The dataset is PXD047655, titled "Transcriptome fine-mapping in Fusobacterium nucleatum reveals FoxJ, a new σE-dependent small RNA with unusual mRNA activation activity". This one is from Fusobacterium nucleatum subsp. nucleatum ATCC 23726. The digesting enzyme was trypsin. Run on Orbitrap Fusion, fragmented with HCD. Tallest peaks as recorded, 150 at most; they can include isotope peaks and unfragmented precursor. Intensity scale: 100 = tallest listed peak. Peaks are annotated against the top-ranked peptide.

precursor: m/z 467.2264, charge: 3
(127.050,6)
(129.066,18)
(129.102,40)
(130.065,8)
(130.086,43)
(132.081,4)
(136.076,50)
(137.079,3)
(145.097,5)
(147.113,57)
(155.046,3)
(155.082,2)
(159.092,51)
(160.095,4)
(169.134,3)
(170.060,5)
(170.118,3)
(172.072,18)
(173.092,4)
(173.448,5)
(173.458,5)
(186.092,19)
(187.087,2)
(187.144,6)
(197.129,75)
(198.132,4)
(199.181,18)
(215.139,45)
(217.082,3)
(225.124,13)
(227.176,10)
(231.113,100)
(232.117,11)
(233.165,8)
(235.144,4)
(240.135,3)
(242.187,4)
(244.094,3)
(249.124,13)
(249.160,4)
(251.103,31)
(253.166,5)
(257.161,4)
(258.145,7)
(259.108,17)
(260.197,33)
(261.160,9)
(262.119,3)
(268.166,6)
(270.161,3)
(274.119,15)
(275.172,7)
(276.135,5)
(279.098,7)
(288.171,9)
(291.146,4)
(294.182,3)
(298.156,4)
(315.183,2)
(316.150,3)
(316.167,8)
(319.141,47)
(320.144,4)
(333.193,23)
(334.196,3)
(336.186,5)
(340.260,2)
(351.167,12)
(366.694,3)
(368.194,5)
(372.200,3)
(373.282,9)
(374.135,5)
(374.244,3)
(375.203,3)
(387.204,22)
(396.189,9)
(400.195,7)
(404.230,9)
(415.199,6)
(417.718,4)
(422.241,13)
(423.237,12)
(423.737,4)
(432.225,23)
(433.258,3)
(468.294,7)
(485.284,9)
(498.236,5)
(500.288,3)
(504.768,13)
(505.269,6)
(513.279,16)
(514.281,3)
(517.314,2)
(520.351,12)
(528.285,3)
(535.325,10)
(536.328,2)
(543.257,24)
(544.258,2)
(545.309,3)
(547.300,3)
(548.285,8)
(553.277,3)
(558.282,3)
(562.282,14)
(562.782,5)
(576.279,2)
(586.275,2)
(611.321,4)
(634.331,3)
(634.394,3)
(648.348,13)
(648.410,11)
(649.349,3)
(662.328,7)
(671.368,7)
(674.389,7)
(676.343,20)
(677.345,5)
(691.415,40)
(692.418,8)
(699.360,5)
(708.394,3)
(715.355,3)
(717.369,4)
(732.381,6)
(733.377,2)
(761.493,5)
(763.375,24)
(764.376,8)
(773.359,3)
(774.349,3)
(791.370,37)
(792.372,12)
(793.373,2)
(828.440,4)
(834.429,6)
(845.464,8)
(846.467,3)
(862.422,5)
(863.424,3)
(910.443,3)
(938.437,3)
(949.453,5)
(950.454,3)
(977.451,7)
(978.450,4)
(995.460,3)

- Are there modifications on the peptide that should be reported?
  Modifications to report: none.

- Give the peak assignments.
  * 147.113 = y1 +K
* 333.193 = y2 +W
* 576.279 = y4 +NE
* 732.381 = y5 +R
* 366.694 = y5²⁺
* 845.464 = y6 +L
* 423.237 = y6²⁺
* 504.768 = y7²⁺ +Y
* 562.282 = y8²⁺ +D
* 938.437 = b7
* 129.102 = y1-H2O
* 130.086 = y1-NH3
* 315.183 = y2-H2O
* 316.167 = y2-NH3
* 715.355 = y5-NH3
* 828.440 = y6-NH3
* 553.277 = y8-H2O²⁺
* 259.108 = b2-H2O
* 374.135 = b3-H2O
* 249.124 = a2
* 910.443 = a7
* 400.195 = internal RNE
* 433.258 = internal YLR
* 513.279 = internal LRNE
* 547.300 = internal YLRN
* 548.285 = internal DYLR
* 586.275 = internal RNEW
* 136.076 = Y immonium
* 159.092 = W immonium
* 137.079 = Y immonium M+1
* 160.095 = W immonium M+1
* 334.196 = y2 M+1
* 423.737 = y6²⁺ M+1
* 505.269 = y7²⁺ M+1
* 514.281 = internal LRNE M+1
* 562.782 = y8²⁺ M+1
* 846.467 = y6 M+1

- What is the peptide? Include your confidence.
  EFDYLRNEWK (confident)
Likely interfering peptide: ATIIIFQK [z=2] - b2 173.092, y2 275.172, y3 422.241, y4 535.325, y5 648.410, y6 761.493